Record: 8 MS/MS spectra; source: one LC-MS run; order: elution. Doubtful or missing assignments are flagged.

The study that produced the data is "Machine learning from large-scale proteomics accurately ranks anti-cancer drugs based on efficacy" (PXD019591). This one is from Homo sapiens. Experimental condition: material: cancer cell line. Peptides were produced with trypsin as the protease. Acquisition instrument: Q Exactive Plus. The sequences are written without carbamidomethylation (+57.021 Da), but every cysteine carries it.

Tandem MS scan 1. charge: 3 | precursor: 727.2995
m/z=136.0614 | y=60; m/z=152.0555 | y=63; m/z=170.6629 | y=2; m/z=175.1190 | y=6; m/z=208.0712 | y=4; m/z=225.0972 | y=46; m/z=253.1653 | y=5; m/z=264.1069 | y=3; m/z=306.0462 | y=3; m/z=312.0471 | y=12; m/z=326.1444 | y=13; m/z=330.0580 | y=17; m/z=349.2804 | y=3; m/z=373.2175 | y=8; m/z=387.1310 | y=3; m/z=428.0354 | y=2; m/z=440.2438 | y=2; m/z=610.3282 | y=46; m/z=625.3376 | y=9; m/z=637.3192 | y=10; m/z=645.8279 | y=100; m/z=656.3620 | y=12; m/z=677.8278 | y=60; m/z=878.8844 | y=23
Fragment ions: y1 +R 175.12, y6 610.33, b2 +SH 225.10, b3 +T 326.14, y17-H3PO4^2 878.88
Hits:
* SHTPSFTSCSSSHS(+79.97)PPGPSR (confidence 0.40)
* SHTPSFTSCSSS(+79.97)HSPPGPSR (confidence 0.05)
* something else (confidence 0.55)
Measured neutral mass: 2178.877 Da

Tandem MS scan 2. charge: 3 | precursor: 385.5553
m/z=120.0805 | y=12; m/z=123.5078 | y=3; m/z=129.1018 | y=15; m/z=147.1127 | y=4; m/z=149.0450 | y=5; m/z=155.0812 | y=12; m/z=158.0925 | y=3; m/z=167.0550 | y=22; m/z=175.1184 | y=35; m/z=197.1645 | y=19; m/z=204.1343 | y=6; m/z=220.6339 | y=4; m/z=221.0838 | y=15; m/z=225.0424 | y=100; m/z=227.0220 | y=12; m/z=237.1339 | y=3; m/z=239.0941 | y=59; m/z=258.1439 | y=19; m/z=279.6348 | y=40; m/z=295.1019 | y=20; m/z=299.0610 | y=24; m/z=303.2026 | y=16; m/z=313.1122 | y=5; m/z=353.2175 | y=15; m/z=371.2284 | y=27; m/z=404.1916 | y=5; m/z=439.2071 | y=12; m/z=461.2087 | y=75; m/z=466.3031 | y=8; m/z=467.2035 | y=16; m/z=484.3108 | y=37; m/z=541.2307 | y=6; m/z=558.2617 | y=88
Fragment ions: y1 +R 175.12, y3 +NN(+0.98) 404.19, y4 +G 461.21, y5 +P 558.26, y5^2 279.63, b2 +KE 258.14, b3 +L 371.23, b4 +L 484.31, y1-NH3 158.09, y5-NH3 541.23, b3-H2O 353.22, b4-H2O 466.30, PG internal 155.08
Hits:
* KELLLPGNN(+0.98)R (confidence 0.90)
* KELLLPGN(+0.98)NR (confidence 0.10)
Mods: deamidation on N9; Precursor error: -1.3 ppm; Matched intensity: 50%; Backbone bonds with an ion: 7 of 9; Measured neutral mass: 1153.644 Da

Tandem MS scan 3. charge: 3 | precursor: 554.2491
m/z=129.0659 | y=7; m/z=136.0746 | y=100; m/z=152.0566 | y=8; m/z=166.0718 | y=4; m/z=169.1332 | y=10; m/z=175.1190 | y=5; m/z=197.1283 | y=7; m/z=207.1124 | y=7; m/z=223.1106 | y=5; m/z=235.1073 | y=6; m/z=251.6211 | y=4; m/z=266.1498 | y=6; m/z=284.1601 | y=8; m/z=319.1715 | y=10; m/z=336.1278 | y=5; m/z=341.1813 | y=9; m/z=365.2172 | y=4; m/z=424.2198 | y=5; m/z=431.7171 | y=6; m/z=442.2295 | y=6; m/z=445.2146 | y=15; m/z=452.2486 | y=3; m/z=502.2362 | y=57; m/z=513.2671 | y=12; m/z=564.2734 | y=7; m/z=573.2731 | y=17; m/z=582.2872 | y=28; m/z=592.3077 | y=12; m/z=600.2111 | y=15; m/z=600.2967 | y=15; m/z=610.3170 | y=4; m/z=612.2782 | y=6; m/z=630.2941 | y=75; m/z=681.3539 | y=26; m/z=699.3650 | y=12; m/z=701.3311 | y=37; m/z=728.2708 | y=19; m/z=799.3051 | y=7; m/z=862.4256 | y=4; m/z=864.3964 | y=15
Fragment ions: y1 +R 175.12, y3 +GS 319.17, y6 +GGS(+79.97) 600.21, y7^2 +A 336.13, y8 +G 728.27, y9 +A 799.31, b2 +PV 197.13, b3 +S 284.16, b5 +SA 442.23, b6 +A 513.27, b7 +S 600.30, b8 +V 699.37, b9 +Y 862.43, y5-H3PO4 445.21, y5-H3PO4^2 223.11, y6-H3PO4 502.24, y6-H3PO4^2 251.62, y7-H3PO4 573.27, y8-H3PO4 630.29, y9-H3PO4 701.33, y10-H3PO4 864.40, b3-H2O 266.15, b5-H2O 424.22, b7-H2O 582.29, b8-H2O 681.35, a2 169.13, AG internal 129.07, YA-CO internal 207.11, YA internal 235.11, imm. Y 136.07
Hits:
* PVSSAASVYAGAGGS(+79.97)GSR (confidence 0.90)
* PVSSAASVYAGAGGSGS(+79.97)R (confidence 0.05)
Mods: phosphorylation on S15; Precursor error: +0.1 ppm; Matched intensity: 90%; Backbone bonds with an ion: 12 of 17; Measured neutral mass: 1659.725 Da

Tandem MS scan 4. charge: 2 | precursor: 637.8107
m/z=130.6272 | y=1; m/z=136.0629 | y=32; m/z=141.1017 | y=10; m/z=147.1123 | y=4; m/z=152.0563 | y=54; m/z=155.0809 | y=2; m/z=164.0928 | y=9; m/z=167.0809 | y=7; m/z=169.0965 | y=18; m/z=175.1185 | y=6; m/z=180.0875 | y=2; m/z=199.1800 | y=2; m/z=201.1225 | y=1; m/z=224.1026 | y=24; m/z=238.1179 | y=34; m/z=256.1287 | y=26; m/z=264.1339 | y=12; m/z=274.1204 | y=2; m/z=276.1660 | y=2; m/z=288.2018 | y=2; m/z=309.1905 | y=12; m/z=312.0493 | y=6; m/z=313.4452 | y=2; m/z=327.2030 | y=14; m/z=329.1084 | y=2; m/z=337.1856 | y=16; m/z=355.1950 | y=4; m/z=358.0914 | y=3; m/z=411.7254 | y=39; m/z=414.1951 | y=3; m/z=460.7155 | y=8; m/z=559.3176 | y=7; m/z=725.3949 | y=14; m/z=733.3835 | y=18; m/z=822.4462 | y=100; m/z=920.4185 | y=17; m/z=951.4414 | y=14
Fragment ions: y1 +R 175.12, y5 559.32, y8 +PPS(+79.97) 920.42, y8^2 460.72, b2 +PA 169.10, b3 +S 256.13, b4 +V 355.20, y7-H3PO4 725.39, y8-H3PO4 822.45, y8-H3PO4^2 411.73, b3-H2O 238.12, b4-H2O 337.19, a2 141.10, a4 327.20, SL internal 201.12
Hits:
* PASVPPS(+79.97)PSLSR (confidence 0.98)
Mods: phosphorylation on S7; Precursor error: +0.1 ppm; Matched intensity: 59%; Backbone bonds with an ion: 5 of 11; Measured neutral mass: 1273.607 Da

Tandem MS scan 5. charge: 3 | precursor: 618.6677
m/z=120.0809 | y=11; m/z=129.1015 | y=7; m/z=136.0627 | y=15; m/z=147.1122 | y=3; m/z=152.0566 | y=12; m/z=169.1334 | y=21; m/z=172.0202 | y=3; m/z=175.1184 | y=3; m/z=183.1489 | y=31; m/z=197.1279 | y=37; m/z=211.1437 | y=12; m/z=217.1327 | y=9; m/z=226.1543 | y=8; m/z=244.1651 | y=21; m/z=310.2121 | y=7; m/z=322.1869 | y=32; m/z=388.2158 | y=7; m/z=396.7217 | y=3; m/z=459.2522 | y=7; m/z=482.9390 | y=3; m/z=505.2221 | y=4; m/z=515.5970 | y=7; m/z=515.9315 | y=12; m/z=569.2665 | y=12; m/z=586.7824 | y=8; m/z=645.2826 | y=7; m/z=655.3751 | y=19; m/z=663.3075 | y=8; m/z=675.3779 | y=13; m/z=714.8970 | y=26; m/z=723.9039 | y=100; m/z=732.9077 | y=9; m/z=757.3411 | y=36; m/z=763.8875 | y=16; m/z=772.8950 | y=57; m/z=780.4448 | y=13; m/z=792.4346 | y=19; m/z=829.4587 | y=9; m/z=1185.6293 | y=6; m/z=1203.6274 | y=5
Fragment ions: y1 +K 147.11, y2 +P 244.17, y4 +GS 388.22, y5 +A 459.25, y7 +PV 655.38, y15^2 772.90, y15^3 515.60, b2 +VP 197.13, b3 +L 310.21, y1-H2O 129.10, y2-H2O 226.15, y14-H3PO4^2 675.38, y15-H3PO4^2 723.90, y15-H2O^2 763.89, y16-H3PO4^2 780.44, a2 169.13, PL-CO internal 183.15, PL internal 211.14, y15^3 13C 515.93
Hits:
* VPLPSTIRPAS(+79.97)PVAGSPK (confidence 0.85)
* something else (confidence 0.15)
Mods: phosphorylation on S11; Precursor error: +0.0 ppm; Matched intensity: 62%; Backbone bonds with an ion: 7 of 17; Measured neutral mass: 1852.981 Da; Cleavage: one end was not made by the enzyme

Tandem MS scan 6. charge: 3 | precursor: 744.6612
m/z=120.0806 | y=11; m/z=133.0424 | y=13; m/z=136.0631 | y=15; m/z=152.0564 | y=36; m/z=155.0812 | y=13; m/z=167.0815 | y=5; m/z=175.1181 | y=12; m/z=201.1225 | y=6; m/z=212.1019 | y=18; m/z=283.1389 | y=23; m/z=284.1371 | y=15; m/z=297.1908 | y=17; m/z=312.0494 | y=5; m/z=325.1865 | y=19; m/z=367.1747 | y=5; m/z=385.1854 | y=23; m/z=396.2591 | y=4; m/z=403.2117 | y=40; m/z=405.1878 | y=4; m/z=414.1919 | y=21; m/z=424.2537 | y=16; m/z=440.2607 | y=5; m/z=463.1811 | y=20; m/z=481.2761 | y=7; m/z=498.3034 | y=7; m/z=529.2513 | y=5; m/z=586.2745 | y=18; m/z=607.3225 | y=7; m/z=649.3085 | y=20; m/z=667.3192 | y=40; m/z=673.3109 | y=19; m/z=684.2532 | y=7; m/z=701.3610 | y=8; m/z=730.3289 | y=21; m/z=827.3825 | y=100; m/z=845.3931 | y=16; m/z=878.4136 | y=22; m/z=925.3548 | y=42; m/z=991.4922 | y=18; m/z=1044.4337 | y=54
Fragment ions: y1 +R 175.12, y3 +PM 403.21, y6 +GGS(+79.97) 684.25, y9 +PGS 925.35, y9^2 463.18, b2 +PW 284.14, b3 +T 385.19, b6 +PGQ 667.32, b9 +PGG 878.41, b10 +L 991.49, y5-H3PO4 529.25, y6-H3PO4 586.27, y7-H3PO4 673.31, y8-H3PO4 730.33, y9-H3PO4 827.38, y9-H3PO4^2 414.19, y11-H3PO4 1044.43, b3-H2O 367.17, b6-H2O 649.31, PG internal 155.08, PGG internal 212.10, PGQ internal 283.14, PGGL internal 325.19, PGGLV internal 424.25, PGGLVG internal 481.28, imm. C(cam) 133.04
Hits:
* PWTPGQPGGLVGCPGSGGS(+79.97)PMR (confidence 0.99)
Mods: phosphorylation on S19; Precursor error: -1.6 ppm; Matched intensity: 81%; Backbone bonds with an ion: 9 of 21; Measured neutral mass: 2230.962 Da

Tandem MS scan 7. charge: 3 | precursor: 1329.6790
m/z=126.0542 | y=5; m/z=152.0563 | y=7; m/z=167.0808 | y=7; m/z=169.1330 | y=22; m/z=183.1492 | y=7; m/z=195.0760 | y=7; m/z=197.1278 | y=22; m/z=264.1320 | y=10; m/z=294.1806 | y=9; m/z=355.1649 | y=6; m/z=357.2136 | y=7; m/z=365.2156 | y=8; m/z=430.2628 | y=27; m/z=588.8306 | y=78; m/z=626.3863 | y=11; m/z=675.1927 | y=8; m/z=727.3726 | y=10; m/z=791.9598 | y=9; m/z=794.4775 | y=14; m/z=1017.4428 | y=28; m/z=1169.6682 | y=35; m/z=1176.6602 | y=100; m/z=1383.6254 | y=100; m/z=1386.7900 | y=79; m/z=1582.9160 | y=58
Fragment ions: y4 430.26, y6 +PV 626.39, y8 +PA 794.48, y12 1176.66, y12^2 588.83, y14 +PL 1386.79, y16 +PV 1582.92, y16^2 791.96, b9 1017.44, b13 1383.63, PV-CO internal 169.13, PV internal 197.13, PVP internal 294.18, PAPV internal 365.22
Hits:
* MEYGPRPADTPPAPS(+79.97)PPPTPAPVPVPLPPSTPAPVPVSK selected as M+1 (confidence 0.35)
* MEYGPRPADTPPAPSPPPT(+79.97)PAPVPVPLPPSTPAPVPVSK selected as M+1 (confidence 0.25)
* something else (confidence 0.40)
Measured neutral mass: 3986.015 Da (M+1 peak)

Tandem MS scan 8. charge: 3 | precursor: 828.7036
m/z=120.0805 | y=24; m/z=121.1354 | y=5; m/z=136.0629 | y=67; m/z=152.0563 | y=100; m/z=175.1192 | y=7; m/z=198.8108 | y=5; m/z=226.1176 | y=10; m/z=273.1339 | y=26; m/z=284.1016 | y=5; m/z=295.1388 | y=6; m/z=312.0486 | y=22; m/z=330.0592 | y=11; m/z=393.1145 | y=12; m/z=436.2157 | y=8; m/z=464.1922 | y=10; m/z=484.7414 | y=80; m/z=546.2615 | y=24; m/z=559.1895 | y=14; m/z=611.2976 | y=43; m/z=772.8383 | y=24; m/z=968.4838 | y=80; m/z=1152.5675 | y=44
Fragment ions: y1 +R 175.12, y4 +EQN 546.26, y7^2 +PLD 436.22, y8 +P 968.48, y8^2 484.74, y10 +PS 1152.57, y13^2 +PQS(+79.97) 772.84, b3 +NWY 464.19, y11-H3PO4^2 611.30, b2-NH3 284.10, a2 273.13, PQ internal 226.12, PQS(+79.97) internal 393.11
Hits:
* NWYQSM(+15.99)IPQS(+79.97)PSPPLDEQNR selected as M+1 (confidence 0.85)
* something else (confidence 0.15)
Mods: oxidation on M6 and phosphorylation on S10; Matched intensity: 60%; Backbone bonds with an ion: 7 of 19; Measured neutral mass: 2483.089 Da (M+1 peak)